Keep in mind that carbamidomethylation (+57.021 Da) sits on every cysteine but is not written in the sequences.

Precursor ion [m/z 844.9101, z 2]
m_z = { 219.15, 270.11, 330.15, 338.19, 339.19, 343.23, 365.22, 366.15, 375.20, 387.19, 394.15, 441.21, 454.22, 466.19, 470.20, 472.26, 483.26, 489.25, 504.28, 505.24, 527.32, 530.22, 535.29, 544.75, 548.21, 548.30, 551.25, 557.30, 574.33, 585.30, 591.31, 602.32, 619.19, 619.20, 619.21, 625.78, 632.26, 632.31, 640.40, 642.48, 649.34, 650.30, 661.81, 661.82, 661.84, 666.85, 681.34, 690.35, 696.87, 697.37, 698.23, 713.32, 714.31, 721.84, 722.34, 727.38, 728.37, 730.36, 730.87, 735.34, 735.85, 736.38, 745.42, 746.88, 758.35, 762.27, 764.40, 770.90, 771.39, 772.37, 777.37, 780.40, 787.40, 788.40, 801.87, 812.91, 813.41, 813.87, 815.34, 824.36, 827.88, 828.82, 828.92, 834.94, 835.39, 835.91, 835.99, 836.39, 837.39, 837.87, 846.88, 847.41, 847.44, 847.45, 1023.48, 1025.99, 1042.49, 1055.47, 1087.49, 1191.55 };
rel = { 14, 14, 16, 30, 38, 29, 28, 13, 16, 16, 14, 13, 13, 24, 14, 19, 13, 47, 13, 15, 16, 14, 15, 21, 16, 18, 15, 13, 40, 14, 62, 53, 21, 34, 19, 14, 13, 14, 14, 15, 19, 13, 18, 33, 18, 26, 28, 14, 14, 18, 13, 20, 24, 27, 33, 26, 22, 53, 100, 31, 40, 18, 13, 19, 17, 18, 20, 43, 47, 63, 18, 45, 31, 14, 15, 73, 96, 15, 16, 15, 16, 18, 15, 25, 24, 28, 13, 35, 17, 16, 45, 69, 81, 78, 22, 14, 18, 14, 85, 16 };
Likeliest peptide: FVQNIPM[Oxidation]DKFDYR, 0.98
Mods: oxidation on M7 | Molecular formula: C77H113N19O22S | Precursor error: +1.7 ppm | Intensity explained: 20% | Bonds covered: 7 of 12 | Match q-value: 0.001 | Measured neutral mass: 1687.806 Da
Explained peaks: a2+ 219.15, y2+ 338.19, b3+ 375.20, b4+ 489.25, a5+ 574.33, b5-NH3+ 585.30, b5+ 602.32, y11-NH3++ 713.32, y11++ 721.84, y11++ 13C 722.34, y5+ 728.37, y12++ 771.39, precursor-H2O++ 835.91, precursor-NH3++ 836.39, y8-CH4SO+ 1023.48, y8+ 1087.49

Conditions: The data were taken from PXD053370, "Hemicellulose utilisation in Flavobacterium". Source organism: Flavobacterium sp. F52. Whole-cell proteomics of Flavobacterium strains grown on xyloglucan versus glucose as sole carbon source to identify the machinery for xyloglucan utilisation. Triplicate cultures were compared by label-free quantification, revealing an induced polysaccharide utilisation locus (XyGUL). Proteolysis: trypsin. The peptides were measured on Orbitrap Fusion.